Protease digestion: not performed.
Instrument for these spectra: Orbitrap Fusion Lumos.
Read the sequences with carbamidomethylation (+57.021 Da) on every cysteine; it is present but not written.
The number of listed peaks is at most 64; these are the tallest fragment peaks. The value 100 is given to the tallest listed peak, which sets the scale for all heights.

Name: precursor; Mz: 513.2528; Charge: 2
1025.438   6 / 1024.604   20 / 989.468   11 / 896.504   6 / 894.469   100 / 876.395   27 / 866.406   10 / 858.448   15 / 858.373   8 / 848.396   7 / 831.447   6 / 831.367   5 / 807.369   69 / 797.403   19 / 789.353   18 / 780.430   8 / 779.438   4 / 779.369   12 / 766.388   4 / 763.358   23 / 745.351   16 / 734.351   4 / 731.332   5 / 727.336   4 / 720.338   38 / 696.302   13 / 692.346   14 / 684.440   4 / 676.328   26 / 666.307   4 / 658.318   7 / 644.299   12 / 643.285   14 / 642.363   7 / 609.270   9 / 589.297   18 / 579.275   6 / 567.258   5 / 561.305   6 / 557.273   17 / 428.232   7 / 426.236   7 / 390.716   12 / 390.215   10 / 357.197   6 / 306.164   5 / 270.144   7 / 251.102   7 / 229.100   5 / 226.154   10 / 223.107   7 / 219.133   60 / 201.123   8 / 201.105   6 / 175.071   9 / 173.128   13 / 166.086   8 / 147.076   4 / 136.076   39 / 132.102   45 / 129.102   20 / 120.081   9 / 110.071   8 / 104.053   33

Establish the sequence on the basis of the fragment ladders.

For the precursor at m/z 513.2528 in charge state 2+, the neutral mass is 1024.491 Da.

y ions read from the C-terminal end; the starting point is water plus a proton (19.018):
y1 132.102: +113.084 = L/I
y2 219.133: +87.031 = S
y3 306.164: +87.031 = S
y? 797.403: +491.239 = a stretch that the mass alone does not identify
From the final y ion to the whole peptide (MH+): 228.10 = possibly D + L/I, or E + V, or M + P, or N + N

The b ions, taken from the N-terminus, build up from a proton (1.007):
b2 229.100: +228.093 = possibly D + L/I, or E + V, or M + P, or N + N
b3 357.197: +128.097 = K
b4 428.232: +71.035 = A
b5 557.273: +129.041 = E
b6 720.338: +163.065 = Y
b7 807.369: +87.031 = S
Subtracting water and the last b ion from MH+: 200.12 = possibly L/I + S, or T + V

That gives {228.093}KAEYSSL; these steps do not settle the rest. L is written for L/I.

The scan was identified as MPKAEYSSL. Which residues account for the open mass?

228.093: MP, 228.093 by calculation
Whole peptide: calculated 1024.490 Da, measured 1024.491.

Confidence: high
Identified fragments:
104.053: M immonium
132.102: y1
136.076: Y immonium
147.076: SS-CO internal
175.071: SS internal
201.105: a2
201.123: y2-H2O
219.133: y2
223.107: YS-CO internal
226.154: PK internal
229.100: b2
251.102: YS internal
306.164: y3
357.197: b3
426.236: PKAE internal
428.232: b4
557.273: b5
589.297: PKAEY internal
676.328: PKAEYS internal
692.346: a6
720.338: b6
779.369: a7
789.353: b7-H2O
797.403: y7
807.369: b7
876.395: b8-H2O